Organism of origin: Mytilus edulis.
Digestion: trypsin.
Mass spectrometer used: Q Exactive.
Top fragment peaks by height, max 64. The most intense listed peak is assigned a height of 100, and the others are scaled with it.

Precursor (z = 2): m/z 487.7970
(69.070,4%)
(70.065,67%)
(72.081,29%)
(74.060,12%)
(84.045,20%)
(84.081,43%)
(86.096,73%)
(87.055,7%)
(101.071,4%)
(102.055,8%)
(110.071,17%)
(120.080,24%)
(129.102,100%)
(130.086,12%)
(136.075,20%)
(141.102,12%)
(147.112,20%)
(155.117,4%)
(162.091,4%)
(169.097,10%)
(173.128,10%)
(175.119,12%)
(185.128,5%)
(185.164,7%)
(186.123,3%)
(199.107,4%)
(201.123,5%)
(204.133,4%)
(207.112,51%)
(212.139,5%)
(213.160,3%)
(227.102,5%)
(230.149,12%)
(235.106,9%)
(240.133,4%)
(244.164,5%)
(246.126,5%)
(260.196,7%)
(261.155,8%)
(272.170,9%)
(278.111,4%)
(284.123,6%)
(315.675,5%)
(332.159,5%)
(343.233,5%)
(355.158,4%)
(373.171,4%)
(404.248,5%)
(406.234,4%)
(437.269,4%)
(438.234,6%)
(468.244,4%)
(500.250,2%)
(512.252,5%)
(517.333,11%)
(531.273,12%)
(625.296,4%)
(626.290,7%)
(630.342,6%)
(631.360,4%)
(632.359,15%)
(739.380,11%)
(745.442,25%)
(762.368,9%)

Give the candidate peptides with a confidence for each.
TKIDIGSIK
ID confidence: 99%
Other possibilities: none

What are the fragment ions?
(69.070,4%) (n/a)
(70.065,67%) (n/a)
(72.081,29%) (n/a)
(74.060,12%) (a1)
(84.045,20%) (n/a)
(84.081,43%) (Imm-K-NH3)
(86.096,73%) (Imm-L/I)
(87.055,7%) (n/a)
(101.071,4%) (n/a)
(102.055,8%) (n/a)
(110.071,17%) (n/a)
(120.080,24%) (n/a)
(129.102,100%) (y1-H2O)
(130.086,12%) (y1-NH3)
(136.075,20%) (n/a)
(141.102,12%) (n/a)
(147.112,20%) (y1)
(155.117,4%) (n/a)
(162.091,4%) (n/a)
(169.097,10%) (n/a)
(173.128,10%) (n/a)
(175.119,12%) (n/a)
(185.128,5%) (n/a)
(185.164,7%) (n/a)
(186.123,3%) (n/a)
(199.107,4%) (n/a)
(201.123,5%) (n/a)
(204.133,4%) (n/a)
(207.112,51%) (n/a)
(212.139,5%) (b2-H2O)
(213.160,3%) (n/a)
(227.102,5%) (n/a)
(230.149,12%) (b2)
(235.106,9%) (n/a)
(240.133,4%) (n/a)
(244.164,5%) (n/a)
(246.126,5%) (n/a)
(260.196,7%) (y2)
(261.155,8%) (n/a)
(272.170,9%) (n/a)
(278.111,4%) (n/a)
(284.123,6%) (n/a)
(315.675,5%) (n/a)
(332.159,5%) (n/a)
(343.233,5%) (b3)
(355.158,4%) (n/a)
(373.171,4%) (DIGS internal)
(404.248,5%) (y4)
(406.234,4%) (b8-NH3^2)
(437.269,4%) (y8^2)
(438.234,6%) (n/a)
(468.244,4%) (n/a)
(500.250,2%) (n/a)
(512.252,5%) (n/a)
(517.333,11%) (y5)
(531.273,12%) (n/a)
(625.296,4%) (n/a)
(626.290,7%) (n/a)
(630.342,6%) (n/a)
(631.360,4%) (n/a)
(632.359,15%) (y6)
(739.380,11%) (n/a)
(745.442,25%) (y7)
(762.368,9%) (n/a)

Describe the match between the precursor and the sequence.
Taking 487.7977 as the calculated m/z, the error equals -1.4 ppm.

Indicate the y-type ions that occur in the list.
y1, y2, y4, y5, y6, y7 and y8.

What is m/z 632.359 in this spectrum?
The identity of the m/z 632.359 peak is y6: the last 6 residues (DIGSIK), charge 1+.